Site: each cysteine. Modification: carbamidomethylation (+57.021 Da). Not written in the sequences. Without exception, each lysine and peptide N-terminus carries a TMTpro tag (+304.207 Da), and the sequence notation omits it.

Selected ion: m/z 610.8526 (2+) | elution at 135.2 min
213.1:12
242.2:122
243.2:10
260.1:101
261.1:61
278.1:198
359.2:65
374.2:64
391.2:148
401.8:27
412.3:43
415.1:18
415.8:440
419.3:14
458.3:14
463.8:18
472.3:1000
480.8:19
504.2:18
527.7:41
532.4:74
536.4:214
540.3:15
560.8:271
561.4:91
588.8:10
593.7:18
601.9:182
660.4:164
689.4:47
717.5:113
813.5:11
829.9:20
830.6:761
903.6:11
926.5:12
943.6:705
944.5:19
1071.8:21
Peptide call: NLQGLLQM - 99%
PTMs: only the fixed ones; Elemental formula: C47[13C]7H94N12[15N]2O15S; Calculated mass: 1219.6919 Da; Precursor error: -1.1 ppm; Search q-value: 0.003; From protein: Hsp70-binding protein 1 (HSPBP1, Q9NZL4); Residues: 44-51; Cleavage: one end was not made by the enzyme
Peak annotations:
260.1 y2-H2O
278.1 y2
374.2 y3-NH3
391.2 y3
419.3 b1
532.4 b2
561.4 y5
601.9 precursor-H2O(2+)
660.4 b3
689.4 y6
717.5 b4
830.6 b5
943.6 b6
944.5 b6 13C
1071.8 b7

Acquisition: Sampled organism(s): Homo sapiens. The proteins had been digested by trypsin. Fragmentation was carried out by CID, with Orbitrap Eclipse as the instrument. Low-resolution MS/MS; allow 0.5 m/z on fragment masses.